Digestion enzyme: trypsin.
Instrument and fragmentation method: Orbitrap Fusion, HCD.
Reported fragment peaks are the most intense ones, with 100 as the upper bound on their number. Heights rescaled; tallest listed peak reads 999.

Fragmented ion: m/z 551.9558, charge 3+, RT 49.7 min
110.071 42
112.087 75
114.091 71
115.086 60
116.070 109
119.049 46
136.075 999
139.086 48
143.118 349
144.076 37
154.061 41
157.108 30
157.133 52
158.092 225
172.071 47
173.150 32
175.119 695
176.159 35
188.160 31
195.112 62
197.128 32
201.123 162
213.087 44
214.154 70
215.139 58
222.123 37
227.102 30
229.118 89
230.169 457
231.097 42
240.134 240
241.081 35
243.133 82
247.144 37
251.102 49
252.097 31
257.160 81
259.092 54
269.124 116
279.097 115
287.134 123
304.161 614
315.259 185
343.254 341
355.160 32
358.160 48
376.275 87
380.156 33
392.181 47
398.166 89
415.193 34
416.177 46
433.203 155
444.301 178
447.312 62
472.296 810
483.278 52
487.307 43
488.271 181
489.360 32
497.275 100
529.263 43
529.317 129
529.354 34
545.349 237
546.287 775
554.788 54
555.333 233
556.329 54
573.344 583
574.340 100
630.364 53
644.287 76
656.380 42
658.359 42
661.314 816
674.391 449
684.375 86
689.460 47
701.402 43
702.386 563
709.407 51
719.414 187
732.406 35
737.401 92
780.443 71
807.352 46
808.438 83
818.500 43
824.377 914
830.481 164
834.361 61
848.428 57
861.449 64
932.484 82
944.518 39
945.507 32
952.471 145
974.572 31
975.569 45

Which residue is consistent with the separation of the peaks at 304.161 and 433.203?
The peaks are 129.042 apart, matching glutamate (E) with residue mass 129.043.

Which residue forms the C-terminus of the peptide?
It is arginine (R).

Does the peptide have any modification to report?
Yes. Reportable: a TMT 6/10/11-plex tag on K5.

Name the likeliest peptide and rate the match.
LETEK[+229.1629]YDLEER - 99%

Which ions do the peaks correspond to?
immonium R-NH3 = 112.087 | immonium Y = 136.075 | y1-H2O = 157.108 | y1-NH3 = 158.092 | y1 = 175.119 | internal DL-CO = 201.123 | internal ET-H2O = 213.087 | a2 = 215.139 | internal DL = 229.118 | tag ion = 230.169 | internal ET = 231.097 | internal EE-H2O = 241.081 | b2 = 243.133 | internal YD-CO = 251.102 | internal EE = 259.092 | internal YD = 279.097 | y2-NH3 = 287.134 | y2 = 304.161 | internal DLE = 358.160 | internal YDL = 392.181 | y3-H2O = 415.193 | y3-NH3 = 416.177 | y3 = 433.203 | internal EK[+229.1629] = 487.307 | b6-H2O 2+ = 488.271 | b6 2+ = 497.275 | y4-NH3 = 529.263 | y4 = 546.287 | b7 2+ = 554.788 | y5-NH3 = 644.287 | y5 = 661.314 | y6-NH3 = 807.352 | y6 = 824.377 | b5 = 830.481

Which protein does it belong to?
Troponin T, skeletal muscle (up, P19351), residues 211 to 221; the same sequence is also encoded elsewhere (other genes: 1).

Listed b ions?
b2, b5, b6 and b7.

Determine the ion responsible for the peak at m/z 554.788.
m/z 554.788: b7 2+, the first 7 residues (LETEKYD), charge 2+.